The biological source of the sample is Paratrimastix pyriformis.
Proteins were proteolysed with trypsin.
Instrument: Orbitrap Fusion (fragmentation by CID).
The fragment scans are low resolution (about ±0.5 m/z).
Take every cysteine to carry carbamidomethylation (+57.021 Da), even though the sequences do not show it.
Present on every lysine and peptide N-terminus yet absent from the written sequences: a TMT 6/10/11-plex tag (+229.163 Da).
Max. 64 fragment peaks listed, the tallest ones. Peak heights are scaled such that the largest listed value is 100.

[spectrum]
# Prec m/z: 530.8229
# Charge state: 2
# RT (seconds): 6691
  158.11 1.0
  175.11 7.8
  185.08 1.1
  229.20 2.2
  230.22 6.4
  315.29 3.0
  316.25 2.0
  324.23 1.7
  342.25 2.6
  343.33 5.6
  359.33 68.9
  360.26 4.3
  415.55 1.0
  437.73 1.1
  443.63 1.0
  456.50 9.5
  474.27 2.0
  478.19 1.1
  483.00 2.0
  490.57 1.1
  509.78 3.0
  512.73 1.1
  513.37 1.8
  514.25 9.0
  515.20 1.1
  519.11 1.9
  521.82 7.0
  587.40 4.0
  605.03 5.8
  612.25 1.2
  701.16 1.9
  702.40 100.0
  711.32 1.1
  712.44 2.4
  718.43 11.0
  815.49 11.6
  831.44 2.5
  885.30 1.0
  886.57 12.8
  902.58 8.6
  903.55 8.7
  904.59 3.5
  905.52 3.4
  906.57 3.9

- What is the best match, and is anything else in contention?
  LLMDLAR, 99%

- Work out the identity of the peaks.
  175.11 y1
229.20 y2-NH3
315.29 a1
342.25 y3-NH3
343.33 b1
359.33 y3
360.26 y3 M+1
456.50 b2
521.82 p-H2O²⁺
702.40 b4
718.43 y6
815.49 b5
886.57 b6

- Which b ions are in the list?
  b1, b2, b4, b5 and b6.